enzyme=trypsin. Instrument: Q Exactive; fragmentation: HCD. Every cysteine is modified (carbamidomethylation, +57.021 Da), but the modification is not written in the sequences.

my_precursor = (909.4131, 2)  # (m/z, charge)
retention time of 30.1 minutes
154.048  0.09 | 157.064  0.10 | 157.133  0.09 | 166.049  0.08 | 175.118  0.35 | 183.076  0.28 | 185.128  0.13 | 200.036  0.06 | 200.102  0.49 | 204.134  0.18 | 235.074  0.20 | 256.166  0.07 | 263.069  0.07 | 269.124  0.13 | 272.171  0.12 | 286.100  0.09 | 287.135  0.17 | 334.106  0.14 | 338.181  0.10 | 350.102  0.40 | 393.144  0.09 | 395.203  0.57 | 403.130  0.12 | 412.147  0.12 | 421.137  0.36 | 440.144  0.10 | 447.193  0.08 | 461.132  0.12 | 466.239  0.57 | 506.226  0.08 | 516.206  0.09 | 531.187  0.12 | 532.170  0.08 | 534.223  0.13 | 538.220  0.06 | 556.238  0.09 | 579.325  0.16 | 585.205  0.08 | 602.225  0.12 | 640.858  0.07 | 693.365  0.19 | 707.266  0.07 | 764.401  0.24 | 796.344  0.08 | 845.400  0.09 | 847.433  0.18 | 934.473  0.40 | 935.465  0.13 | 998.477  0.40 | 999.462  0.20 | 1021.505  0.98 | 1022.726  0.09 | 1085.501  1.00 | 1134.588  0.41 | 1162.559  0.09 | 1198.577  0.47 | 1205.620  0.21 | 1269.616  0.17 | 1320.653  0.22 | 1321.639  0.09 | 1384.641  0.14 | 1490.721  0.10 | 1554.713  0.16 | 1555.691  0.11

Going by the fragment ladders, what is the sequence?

Precursor at m/z 909.4131 and 2+, hence neutral mass 1816.812 Da.

Starting from water plus a proton (19.018), the y series reads from the C-terminus:
y1 175.118: +156.100 = R
y2 338.181: +163.063 = Y
y3 395.203: +57.022 = G
y4 466.239: +71.036 = A
y5 579.325: +113.086 = L/I
y6 693.365: +114.040 = N
y7 764.401: +71.036 = A
y9 998.477: +234.076 = maybe M(+15.99) + S; order not shown
y10 1085.501: +87.024 = S
y11 1198.577: +113.076 = L/I
y12 1269.616: +71.039 = A
y13 1384.641: +115.025 = D
Subtracting the last y ion from MH+: 433.18 = a gap that this step does not resolve

From the N-terminus, the b series, with one proton (1.007) as its origin:
b2 200.102: +199.095 = maybe A + Q; order not shown
b3 287.135: +87.033 = S

The complement of y 1384.641 lies 147.05 from b 287.135: M(+15.99)

These steps get as far as [199.095 Da]SM[+15.9949]DALS[234.076 Da]ANLAGYR, leaving the gaps open. Read L as L or I.

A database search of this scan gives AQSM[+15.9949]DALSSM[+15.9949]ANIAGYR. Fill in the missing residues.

AQ weighs 199.096, for the gap of 199.095.
SM[+15.9949] weighs 234.067, for the gap of 234.076.
Its calculated mass is 1816.808 Da, and the precursor gives 1816.812.

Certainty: 99%
What each peak is: 1085.501 y10, 1021.505 y10-CH4SO, 395.203 y3, 466.239 y4, 200.102 b2, 1198.577 y11, 1134.588 y11-CH4SO, 934.473 y9-CH4SO, 350.102 int. SM[+15.9949]D, 998.477 y9, 421.137 int. SM[+15.9949]DA, 175.118 y1, 183.076 b2-NH3, 764.401 y7, 1320.653 y13-CH4SO, 1205.620 y12-CH4SO, 235.074 int. SM[+15.9949], 693.365 y6, 847.433 y8-CH4SO, 287.135 b3, 1269.616 y12, 579.325 y5, 1554.713 y15-CH4SO, 334.106 int. M[+15.9949]DA, 1384.641 y13, 269.124 b3-H2O, 185.128 int. AL, 602.225 b6-H2O, 531.187 b5-H2O, 338.181 y2, 393.144 int. SSM[+15.9949]A, 157.133 int. AL-CO, 556.238 b6-CH4SO, 532.170 b5-NH3, 263.069 int. M[+15.9949]D